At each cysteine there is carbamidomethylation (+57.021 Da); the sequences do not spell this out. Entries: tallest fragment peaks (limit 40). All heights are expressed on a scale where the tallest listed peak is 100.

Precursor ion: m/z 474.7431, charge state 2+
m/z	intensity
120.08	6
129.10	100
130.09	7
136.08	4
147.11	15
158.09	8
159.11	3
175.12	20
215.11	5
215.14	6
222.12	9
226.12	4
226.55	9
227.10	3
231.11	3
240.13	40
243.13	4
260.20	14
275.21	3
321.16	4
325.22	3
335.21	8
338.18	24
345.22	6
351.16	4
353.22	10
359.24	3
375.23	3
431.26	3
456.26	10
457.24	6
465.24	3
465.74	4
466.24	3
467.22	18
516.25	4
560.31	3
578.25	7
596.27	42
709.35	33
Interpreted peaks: 175.12 is y1 +R | 338.18 is y2 +Y | 467.22 is y3 +E | 596.27 is y4 +E | 709.35 is y5 +I | 240.13 is b2 +[Gln->pyro-Glu]-QK | 353.22 is b3 +I | 158.09 is y1-NH3 | 321.16 is y2-NH3 | 578.25 is y4-H2O | 222.12 is b2-H2O | 335.21 is b3-H2O | 325.22 is a3 | 465.74 is precursor-H2O++ | 215.14 is int IE-CO | 243.13 is int IE | 136.08 is immonium Y
Candidate: [Gln->pyro-Glu]-QKIEEYR (confident, 99%)
Mass error: +0.4 ppm
Matched intensity: 52%
Bonds covered: 5 of 6
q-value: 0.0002
Source protein: Acetyl-CoA carboxylase, carboxyltransferase component (Subunits alpha and beta) (Ferpe_1626, H9UDU2)
Position in protein: 456-462

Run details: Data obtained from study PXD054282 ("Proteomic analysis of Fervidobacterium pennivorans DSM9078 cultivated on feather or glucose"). The sample comes from Fervidobacterium pennivorans DSM 9078. Recorded for this sample: strain: DSM 9078; genome: CP003260. Proteolysis was carried out with trypsin. MS/MS acquired on Orbitrap Exploris 480.